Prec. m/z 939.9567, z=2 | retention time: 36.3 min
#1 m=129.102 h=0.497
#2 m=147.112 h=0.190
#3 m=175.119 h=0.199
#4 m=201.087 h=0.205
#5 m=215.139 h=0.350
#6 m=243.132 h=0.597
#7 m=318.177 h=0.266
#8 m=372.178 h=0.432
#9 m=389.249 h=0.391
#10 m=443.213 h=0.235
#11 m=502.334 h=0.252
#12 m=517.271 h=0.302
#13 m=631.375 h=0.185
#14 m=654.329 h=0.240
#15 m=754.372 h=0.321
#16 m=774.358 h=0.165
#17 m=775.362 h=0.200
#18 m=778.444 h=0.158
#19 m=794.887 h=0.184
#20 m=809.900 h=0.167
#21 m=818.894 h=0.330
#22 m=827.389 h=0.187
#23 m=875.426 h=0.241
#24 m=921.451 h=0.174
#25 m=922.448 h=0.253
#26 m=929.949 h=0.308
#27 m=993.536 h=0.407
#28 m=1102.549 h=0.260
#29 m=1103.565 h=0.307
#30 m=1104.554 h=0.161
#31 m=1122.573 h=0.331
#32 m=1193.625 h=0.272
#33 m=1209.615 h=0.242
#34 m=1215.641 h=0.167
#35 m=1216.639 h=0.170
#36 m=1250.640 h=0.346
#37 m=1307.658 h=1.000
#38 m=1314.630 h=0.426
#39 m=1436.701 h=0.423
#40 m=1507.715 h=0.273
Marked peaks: 147.112: y(1)+ | 389.249: y(3)+ | 502.334: y(4)+ | 631.375: y(5)+ | 778.444: y(6)+ | 993.536: y(8)+ | 1122.573: y(9)+ | 1193.625: y(10)+ | 1250.640: y(11)+ | 1307.658: y(12)+ | 654.329: y(12)++ | 1436.701: y(13)+ | 754.372: y(14)++ | 818.894: y(15)++ | 243.132: b(2)+ | 372.178: b(3)+ | 443.213: b(4)+ | 129.102: y(1)-H2O+ | 215.139: a(2)+ | 201.087: EA internal
Best hit: LEEAEGGAESQFEINKK
Chance of being right: 99%
Modified residues: none | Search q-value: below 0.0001 | Protein match: Paramyosin (100114679, A0A7M7H8N9) | Residues: 78-94 | Species: Nasonia vitripennis | Stretches of unproven order: L1-E2, S10-Q11, N15-K16

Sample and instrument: The sample was obtained from Nasonia vitripennis. The digest was prepared with trypsin. Recorded on Q Exactive HF.